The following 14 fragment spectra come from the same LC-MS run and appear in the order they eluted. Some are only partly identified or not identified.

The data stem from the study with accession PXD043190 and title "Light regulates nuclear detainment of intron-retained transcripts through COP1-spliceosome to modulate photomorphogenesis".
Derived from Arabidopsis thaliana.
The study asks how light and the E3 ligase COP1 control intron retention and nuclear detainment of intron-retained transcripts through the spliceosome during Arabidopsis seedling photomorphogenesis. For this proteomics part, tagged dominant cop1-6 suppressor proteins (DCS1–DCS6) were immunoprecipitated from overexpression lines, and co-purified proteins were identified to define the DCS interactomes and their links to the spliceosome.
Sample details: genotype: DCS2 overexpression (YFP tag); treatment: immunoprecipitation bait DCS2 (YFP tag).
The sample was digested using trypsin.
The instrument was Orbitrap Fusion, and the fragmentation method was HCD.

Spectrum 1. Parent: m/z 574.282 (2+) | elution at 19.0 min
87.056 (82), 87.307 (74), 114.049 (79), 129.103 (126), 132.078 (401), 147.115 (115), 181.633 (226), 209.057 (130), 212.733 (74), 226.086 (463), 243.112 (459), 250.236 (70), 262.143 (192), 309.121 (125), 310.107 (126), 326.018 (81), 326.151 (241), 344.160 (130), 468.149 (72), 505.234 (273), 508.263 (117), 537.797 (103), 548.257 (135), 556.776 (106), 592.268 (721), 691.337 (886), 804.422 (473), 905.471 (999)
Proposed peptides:
1. NQTIVSGGEDK, probability 99%
Modifications: none
Peak labels:
- 147.115: y1
- 262.143: y2
- 505.234: y5
- 592.268: y6
- 691.337: y7
- 804.422: y8
- 905.471: y9
- 243.112: b2
- 344.160: b3
- 129.103: y1-H2O
- 508.263: y10-H2O^2
- 226.086: b2-NH3
- 326.151: b3-H2O
- 87.056: a1

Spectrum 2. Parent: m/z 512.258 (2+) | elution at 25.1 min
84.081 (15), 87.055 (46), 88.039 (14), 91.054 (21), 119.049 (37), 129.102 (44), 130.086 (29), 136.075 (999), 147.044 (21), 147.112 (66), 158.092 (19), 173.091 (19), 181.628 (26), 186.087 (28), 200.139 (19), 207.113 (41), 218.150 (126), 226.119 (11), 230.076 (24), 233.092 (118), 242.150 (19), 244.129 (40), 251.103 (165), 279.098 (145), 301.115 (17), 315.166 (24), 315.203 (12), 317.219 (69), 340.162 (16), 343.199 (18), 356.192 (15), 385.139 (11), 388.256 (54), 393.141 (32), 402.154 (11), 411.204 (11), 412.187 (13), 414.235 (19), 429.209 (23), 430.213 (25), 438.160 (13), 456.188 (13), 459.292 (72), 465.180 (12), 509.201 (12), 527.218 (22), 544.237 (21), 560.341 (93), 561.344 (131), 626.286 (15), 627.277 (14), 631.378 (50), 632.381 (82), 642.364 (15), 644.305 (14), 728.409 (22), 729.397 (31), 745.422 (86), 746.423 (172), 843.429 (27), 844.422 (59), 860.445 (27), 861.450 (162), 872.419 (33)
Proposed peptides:
1. YDNAVSAVGK, probability 99%
Modifications: none
Peak labels:
- 147.112: y1
- 560.341: y6
- 631.378: y7
- 745.422: y8
- 860.445: y9
- 279.098: b2
- 393.141: b3
- 129.102: y1-H2O
- 130.086: y1-NH3
- 843.429: y9-NH3
- 251.103: a2
- 158.092: NA-CO internal
- 186.087: NA internal
- 230.076: DN internal
- 301.115: DNA internal
- 315.166: SAVG internal
- 84.081: imm K-NH3
- 87.055: imm N
- 88.039: imm D
- 136.075: imm Y

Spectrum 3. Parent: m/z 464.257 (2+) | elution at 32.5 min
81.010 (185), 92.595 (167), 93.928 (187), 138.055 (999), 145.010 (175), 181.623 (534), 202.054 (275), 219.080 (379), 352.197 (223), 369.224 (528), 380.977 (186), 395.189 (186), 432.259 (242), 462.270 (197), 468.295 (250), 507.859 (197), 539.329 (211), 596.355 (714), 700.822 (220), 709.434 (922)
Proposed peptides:
1. AM(ox)LGAVPPR, probability 99%
Modifications: oxidation on M2
Peak labels:
- 369.224: y3
- 468.295: y4
- 539.329: y5
- 596.355: y6
- 709.434: y7
- 219.080: b2
- 352.197: y3-NH3
- 432.259: prec-CH4SO^2

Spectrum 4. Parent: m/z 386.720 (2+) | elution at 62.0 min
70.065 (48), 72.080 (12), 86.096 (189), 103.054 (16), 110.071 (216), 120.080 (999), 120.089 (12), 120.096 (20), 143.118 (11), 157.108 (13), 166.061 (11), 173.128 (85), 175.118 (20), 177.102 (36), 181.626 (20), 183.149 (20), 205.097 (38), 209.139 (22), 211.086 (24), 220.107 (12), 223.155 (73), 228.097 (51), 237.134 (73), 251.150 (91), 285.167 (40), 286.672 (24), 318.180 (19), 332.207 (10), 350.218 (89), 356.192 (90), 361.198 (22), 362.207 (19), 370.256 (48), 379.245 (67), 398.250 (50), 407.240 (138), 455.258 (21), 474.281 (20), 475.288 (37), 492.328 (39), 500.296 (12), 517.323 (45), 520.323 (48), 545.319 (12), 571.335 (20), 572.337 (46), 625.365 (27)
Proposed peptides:
1. FGLVHIS, probability 30%
Peak labels:
- 356.192: y3
- 455.258: y4
- 625.365: y6
- 205.097: b2
- 318.180: b3
- 177.102: a2
- 209.139: VH-CO internal
- 223.155: HI-CO internal
- 237.134: VH internal
- 251.150: HI internal
- 350.218: LVH internal
- 407.240: GLVH internal
- 72.080: imm V
- 86.096: imm L/I
- 110.071: imm H
- 120.080: imm F

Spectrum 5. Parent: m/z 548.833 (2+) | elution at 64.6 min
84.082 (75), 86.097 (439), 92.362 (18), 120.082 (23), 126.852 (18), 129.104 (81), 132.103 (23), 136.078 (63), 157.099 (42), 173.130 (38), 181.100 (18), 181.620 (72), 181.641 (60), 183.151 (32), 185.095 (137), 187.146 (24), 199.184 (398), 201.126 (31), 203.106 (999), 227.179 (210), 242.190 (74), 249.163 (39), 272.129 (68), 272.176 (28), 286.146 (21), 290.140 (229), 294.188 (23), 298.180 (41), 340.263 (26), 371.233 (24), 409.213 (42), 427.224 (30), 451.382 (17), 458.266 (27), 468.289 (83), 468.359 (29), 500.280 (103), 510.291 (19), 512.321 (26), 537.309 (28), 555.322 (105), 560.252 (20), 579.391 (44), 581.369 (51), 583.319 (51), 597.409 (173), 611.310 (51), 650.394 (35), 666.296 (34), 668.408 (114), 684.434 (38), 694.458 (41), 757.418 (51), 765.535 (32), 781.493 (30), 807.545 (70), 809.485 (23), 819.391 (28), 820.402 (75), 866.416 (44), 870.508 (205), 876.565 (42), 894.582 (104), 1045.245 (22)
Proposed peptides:
1. LILKEPISPS, probability 99%
Modifications: none
Peak labels:
- 203.106: y2
- 290.140: y3
- 500.280: y5
- 757.418: y7
- 870.508: y8
- 227.179: b2
- 340.263: b3
- 468.359: b4
- 597.409: b5
- 694.458: b6
- 807.545: b7
- 894.582: b8
- 185.095: y2-H2O
- 272.129: y3-H2O
- 611.310: y6-H2O
- 579.391: b5-H2O
- 876.565: b8-H2O
- 199.184: a2
- 173.130: IS-CO internal
- 201.126: IS internal
- 242.190: LK internal
- 298.180: PIS internal
- 371.233: LKE internal
- 427.224: EPIS internal
- 468.289: LKEP internal
- 84.082: imm K-NH3
- 86.097: imm L/I

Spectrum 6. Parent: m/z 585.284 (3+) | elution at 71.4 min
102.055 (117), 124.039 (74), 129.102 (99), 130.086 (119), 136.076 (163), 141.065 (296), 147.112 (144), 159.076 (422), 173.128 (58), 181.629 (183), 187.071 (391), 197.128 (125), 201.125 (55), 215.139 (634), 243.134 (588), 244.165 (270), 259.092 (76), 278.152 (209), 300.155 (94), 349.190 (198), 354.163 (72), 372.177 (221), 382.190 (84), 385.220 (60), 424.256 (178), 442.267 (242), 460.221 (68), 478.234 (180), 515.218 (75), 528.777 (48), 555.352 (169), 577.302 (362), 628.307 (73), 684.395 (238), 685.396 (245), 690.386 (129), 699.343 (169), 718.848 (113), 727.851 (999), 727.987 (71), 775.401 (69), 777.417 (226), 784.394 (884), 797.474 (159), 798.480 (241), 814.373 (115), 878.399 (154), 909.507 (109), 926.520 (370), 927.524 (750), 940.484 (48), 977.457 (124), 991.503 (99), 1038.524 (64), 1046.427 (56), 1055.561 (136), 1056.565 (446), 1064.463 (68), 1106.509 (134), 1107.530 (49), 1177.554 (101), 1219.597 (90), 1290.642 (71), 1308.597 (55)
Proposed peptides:
1. GELGGRDEYSLVEAMK, probability 99%
Modifications: none
Peak labels:
- 147.112: y1
- 278.152: y2
- 349.190: y3
- 478.234: y4
- 577.302: y5
- 690.386: y6
- 777.417: y7
- 940.484: y8
- 699.343: y12^2
- 727.851: y13^2
- 784.394: y14^2
- 187.071: b2
- 300.155: b3
- 814.373: b8
- 1064.463: b10
- 1177.554: b11
- 129.102: y1-H2O
- 130.086: y1-NH3
- 460.221: y4-H2O
- 718.848: y13-H2O^2
- 159.076: a2
- 173.128: SL-CO internal
- 201.125: SL internal
- 215.139: EL-CO internal
- 243.134: EL internal
- 102.055: imm E
- 136.076: imm Y

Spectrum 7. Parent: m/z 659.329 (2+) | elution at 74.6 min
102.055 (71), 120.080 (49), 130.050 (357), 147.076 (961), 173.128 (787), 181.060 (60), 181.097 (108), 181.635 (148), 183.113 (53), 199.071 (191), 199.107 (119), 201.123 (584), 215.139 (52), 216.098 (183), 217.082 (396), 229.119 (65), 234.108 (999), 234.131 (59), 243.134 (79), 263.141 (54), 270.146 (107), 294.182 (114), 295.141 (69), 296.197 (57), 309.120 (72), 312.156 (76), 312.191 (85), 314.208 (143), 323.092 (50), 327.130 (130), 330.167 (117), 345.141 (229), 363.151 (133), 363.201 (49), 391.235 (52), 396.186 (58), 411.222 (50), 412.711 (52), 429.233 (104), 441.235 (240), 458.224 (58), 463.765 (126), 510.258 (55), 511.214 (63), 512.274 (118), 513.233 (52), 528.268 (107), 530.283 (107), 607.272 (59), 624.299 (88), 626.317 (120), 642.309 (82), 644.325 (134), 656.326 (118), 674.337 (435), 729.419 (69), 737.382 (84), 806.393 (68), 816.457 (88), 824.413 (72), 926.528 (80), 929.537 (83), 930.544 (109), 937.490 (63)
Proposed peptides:
1. SLLDTNPTIESQ, probability 99%
Modifications: none
Peak labels:
- 147.076: y1
- 234.108: y2
- 363.151: y3
- 674.337: y6
- 201.123: b2
- 314.208: b3
- 429.233: b4
- 530.283: b5
- 644.325: b6
- 130.050: y1-NH3
- 216.098: y2-H2O
- 217.082: y2-NH3
- 345.141: y3-H2O
- 458.224: y4-H2O
- 656.326: y6-H2O
- 183.113: b2-H2O
- 296.197: b3-H2O
- 411.222: b4-H2O
- 512.274: b5-H2O
- 626.317: b6-H2O
- 824.413: b8-H2O
- 937.490: b9-H2O
- 173.128: a2
- 181.097: PT-H2O internal
- 199.107: PT internal
- 215.139: TI internal
- 229.119: LD internal
- 243.134: IE internal
- 294.182: PTI-H2O internal
- 312.156: LDT-H2O internal
- 312.191: PTI internal
- 330.167: LDT internal
- 441.235: PTIE internal
- 528.268: PTIES internal
- 102.055: imm E

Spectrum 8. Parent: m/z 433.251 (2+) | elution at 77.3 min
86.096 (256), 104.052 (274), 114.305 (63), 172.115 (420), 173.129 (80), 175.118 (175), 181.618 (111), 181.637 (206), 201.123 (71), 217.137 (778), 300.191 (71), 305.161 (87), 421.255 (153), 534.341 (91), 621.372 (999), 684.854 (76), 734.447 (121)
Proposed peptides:
1. MISIVFR, probability 99%
Modifications: none
Peak labels:
- 175.118: y1
- 421.255: y3
- 534.341: y4
- 621.372: y5
- 734.447: y6
- 305.161: y2-NH3
- 217.137: a2
- 173.129: IS-CO internal
- 201.123: IS internal
- 300.191: SIV internal
- 86.096: imm L/I
- 104.052: imm M

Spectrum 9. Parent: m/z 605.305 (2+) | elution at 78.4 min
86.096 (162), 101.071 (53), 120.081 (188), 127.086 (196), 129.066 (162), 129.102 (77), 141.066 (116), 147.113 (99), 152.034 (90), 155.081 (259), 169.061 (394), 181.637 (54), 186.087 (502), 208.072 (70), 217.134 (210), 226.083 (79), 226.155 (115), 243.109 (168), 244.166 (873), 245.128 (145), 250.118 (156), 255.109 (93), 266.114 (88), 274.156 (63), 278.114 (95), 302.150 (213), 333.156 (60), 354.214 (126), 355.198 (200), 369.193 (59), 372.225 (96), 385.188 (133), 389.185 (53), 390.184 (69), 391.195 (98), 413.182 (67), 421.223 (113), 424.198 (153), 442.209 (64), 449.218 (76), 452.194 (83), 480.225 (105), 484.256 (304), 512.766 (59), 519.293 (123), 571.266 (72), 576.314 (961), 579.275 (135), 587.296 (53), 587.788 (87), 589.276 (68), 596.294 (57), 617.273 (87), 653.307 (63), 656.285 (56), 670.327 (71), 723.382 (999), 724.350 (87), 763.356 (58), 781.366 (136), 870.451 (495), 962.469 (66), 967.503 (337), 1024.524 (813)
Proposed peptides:
1. GQGPFFGFQPK, probability 99%
Modifications: none; Protein: Light-harvesting complex-like protein OHP2, chloroplastic (OHP2, Q9FEC1); Taxon: Arabidopsis thaliana
Peak labels:
- 147.113: y1
- 244.166: y2
- 372.225: y3
- 519.293: y4
- 576.314: y5
- 723.382: y6
- 870.451: y7
- 967.503: y8
- 484.256: y8^2
- 1024.524: y9
- 512.766: y9^2
- 186.087: b2
- 243.109: b3
- 129.102: y1-H2O
- 226.155: y2-H2O
- 354.214: y3-H2O
- 355.198: y3-NH3
- 169.061: b2-NH3
- 226.083: b3-NH3
- 617.273: b6-NH3
- 127.086: GP-CO internal
- 155.081: GP internal
- 217.134: PF-CO internal
- 245.128: PF internal
- 302.150: GPF internal
- 333.156: GFQ internal
- 449.218: GPFF internal
- 480.225: FGFQ internal
- 724.350: PFFGFQ internal
- 101.071: imm Q
- 120.081: imm F

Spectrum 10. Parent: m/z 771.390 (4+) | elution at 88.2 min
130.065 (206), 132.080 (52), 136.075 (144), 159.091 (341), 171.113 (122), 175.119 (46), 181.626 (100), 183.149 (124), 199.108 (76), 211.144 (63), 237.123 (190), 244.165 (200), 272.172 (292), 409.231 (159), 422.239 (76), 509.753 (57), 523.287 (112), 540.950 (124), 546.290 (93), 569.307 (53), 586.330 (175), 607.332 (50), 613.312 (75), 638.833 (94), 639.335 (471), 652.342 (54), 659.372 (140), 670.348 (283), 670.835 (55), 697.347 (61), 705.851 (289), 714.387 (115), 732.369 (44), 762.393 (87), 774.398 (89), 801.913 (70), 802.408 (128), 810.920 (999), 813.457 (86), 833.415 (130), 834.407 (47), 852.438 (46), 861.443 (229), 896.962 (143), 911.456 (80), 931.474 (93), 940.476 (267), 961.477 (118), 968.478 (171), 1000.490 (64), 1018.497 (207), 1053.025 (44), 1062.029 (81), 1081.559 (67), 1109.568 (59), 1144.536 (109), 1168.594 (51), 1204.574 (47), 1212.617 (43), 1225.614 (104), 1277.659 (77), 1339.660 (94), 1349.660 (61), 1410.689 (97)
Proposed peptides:
1. AGLPSPM(ox)RIGGSHAANHLESPSPSSLSPPGR via the M+2 peak, probability 60%
Peak labels:
- 175.119: y1
- 1081.559: y11
- 1168.594: y12
- 774.398: y15^2
- 523.287: b6
- 1277.659: b13
- 639.335: b13^2
- 1000.490: b20^2
- 697.347: y14-NH3^2

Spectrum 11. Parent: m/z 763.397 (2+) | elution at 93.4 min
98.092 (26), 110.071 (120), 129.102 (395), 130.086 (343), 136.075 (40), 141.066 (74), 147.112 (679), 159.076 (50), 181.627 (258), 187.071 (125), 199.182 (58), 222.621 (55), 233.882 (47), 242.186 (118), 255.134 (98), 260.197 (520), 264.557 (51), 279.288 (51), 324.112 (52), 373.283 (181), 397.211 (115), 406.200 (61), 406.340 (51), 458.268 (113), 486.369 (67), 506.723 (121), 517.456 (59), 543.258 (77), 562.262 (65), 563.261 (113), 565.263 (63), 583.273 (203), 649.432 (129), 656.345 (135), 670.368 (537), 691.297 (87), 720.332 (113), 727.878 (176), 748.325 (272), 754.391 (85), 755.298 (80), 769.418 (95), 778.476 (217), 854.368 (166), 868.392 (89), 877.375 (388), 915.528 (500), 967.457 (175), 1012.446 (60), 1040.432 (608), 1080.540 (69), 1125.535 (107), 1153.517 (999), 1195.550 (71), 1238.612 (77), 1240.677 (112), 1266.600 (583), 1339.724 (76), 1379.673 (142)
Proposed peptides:
1. ADVD(-h2o)DIHEYLLLK, probability 45%
2. ADVDD(-h2o)IHEYLLLK, probability 45%
The fragments leave the site open.
Peak labels under the best match:
- 147.112: y1
- 260.197: y2
- 373.283: y3
- 486.369: y4
- 649.432: y5
- 778.476: y6
- 915.528: y7
- 458.268: y7^2
- 1339.724: y11
- 670.368: y11^2
- 727.878: y12^2
- 187.071: b2
- 748.325: b7
- 877.375: b8
- 1040.432: b9
- 1153.517: b10
- 1266.600: b11
- 1379.673: b12
- 129.102: y1-H2O
- 130.086: y1-NH3
- 242.186: y2-H2O
- 159.076: a2
- 720.332: a7
- 1238.612: a11
- 754.391: prec-H2O^2
- 406.200: EYL internal
- 543.258: IHEY internal
- 110.071: imm H
- 136.075: imm Y

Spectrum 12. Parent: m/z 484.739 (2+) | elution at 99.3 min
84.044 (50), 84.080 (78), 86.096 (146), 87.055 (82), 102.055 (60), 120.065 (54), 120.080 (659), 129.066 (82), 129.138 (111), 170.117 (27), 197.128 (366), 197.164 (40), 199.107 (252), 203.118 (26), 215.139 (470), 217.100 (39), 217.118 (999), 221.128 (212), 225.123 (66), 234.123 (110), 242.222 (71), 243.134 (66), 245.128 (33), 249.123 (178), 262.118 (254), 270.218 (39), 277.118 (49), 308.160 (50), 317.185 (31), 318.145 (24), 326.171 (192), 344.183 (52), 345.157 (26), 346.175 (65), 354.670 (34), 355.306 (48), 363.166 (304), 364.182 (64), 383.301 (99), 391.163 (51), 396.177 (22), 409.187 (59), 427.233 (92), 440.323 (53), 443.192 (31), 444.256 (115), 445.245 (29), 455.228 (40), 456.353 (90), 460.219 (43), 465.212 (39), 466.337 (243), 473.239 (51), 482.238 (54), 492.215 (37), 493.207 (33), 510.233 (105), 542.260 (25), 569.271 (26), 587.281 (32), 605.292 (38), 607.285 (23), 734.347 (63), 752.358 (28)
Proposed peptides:
1. EITFNFPT, probability 98%
Modifications: none; Protein: Ribulose bisphosphate carboxylase large chain (rbcL, O03042); Taxon: Arabidopsis thaliana
Peak labels:
- 120.065: y1
- 217.118: y2
- 364.182: y3
- 243.134: b2
- 344.183: b3
- 605.292: b5
- 752.358: b6
- 199.107: y2-H2O
- 346.175: y3-H2O
- 460.219: y4-H2O
- 607.285: y5-H2O
- 225.123: b2-H2O
- 326.171: b3-H2O
- 473.239: b4-H2O
- 587.281: b5-H2O
- 734.347: b6-H2O
- 102.055: a1
- 215.139: a2
- 221.128: TF-CO internal
- 234.123: FN-CO internal
- 245.128: FP internal
- 249.123: TF internal
- 262.118: FN internal
- 345.157: TFN-H2O internal
- 363.166: TFN internal
- 409.187: FNF internal
- 510.233: TFNF internal
- 84.044: imm E-H2O
- 86.096: imm L/I
- 87.055: imm N
- 120.080: imm F

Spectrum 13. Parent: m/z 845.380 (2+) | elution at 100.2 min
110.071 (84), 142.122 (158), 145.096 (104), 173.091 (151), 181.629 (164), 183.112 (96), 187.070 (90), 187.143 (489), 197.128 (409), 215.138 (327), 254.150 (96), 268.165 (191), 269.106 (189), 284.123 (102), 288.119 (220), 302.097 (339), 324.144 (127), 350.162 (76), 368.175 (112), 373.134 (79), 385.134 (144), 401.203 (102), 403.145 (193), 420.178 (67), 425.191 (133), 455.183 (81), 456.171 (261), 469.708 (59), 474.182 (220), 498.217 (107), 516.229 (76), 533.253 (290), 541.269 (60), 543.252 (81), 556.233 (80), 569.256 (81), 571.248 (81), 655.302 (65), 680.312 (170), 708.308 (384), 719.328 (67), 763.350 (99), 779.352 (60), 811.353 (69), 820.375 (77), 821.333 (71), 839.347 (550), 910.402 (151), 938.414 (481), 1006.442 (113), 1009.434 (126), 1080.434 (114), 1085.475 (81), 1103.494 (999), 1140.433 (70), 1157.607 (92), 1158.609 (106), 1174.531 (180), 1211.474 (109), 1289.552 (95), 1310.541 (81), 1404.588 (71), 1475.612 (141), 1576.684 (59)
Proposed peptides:
1. ITADDAPGETWHMVF, probability 99%
Modifications: none
Peak labels:
- 533.253: y4
- 719.328: y5
- 820.375: y6
- 1006.442: y8
- 1103.494: y9
- 1174.531: y10
- 1289.552: y11
- 1404.588: y12
- 1475.612: y13
- 1576.684: y14
- 215.138: b2
- 401.203: b4
- 516.229: b5
- 1085.475: y9-H2O
- 543.252: y9-H2O^2
- 197.128: b2-H2O
- 268.165: b3-H2O
- 498.217: b5-H2O
- 569.256: b6-H2O
- 187.143: a2
- 284.123: DAP internal
- 288.119: TAD internal
- 302.097: ADD internal
- 368.175: HMV internal
- 373.134: ADDA internal
- 403.145: TADD internal
- 425.191: TWH internal
- 455.183: WHM internal
- 556.233: TWHM internal
- 571.248: PGETW internal
- 708.308: PGETWH internal
- 110.071: imm H

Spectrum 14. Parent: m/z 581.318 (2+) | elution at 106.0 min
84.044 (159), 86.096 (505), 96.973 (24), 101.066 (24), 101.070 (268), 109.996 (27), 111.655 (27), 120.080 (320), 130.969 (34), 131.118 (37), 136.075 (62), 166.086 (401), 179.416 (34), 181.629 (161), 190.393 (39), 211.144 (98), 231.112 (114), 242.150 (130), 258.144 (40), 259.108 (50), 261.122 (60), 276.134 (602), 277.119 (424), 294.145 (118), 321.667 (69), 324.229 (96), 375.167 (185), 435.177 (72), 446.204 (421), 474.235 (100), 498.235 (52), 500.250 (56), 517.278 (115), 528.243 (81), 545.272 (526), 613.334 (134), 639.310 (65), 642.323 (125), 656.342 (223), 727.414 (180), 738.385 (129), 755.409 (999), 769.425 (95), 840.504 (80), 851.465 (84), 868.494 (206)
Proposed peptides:
1. VPYNAPLIQF, probability 99%
Modifications: none
Peak labels:
- 166.086: y1
- 294.145: y2
- 474.235: b4
- 545.272: b5
- 642.323: b6
- 755.409: b7
- 868.494: b8
- 276.134: y2-H2O
- 277.119: y2-NH3
- 528.243: b5-NH3
- 738.385: b7-NH3
- 851.465: b8-NH3
- 517.278: a5
- 727.414: a7
- 840.504: a8
- 211.144: PL internal
- 242.150: IQ internal
- 261.122: PY internal
- 324.229: PLI internal
- 375.167: PYN internal
- 446.204: PYNA internal
- 656.342: PYNAPL internal
- 84.044: imm Q-NH3
- 86.096: imm L/I
- 101.070: imm Q
- 120.080: imm F
- 136.075: imm Y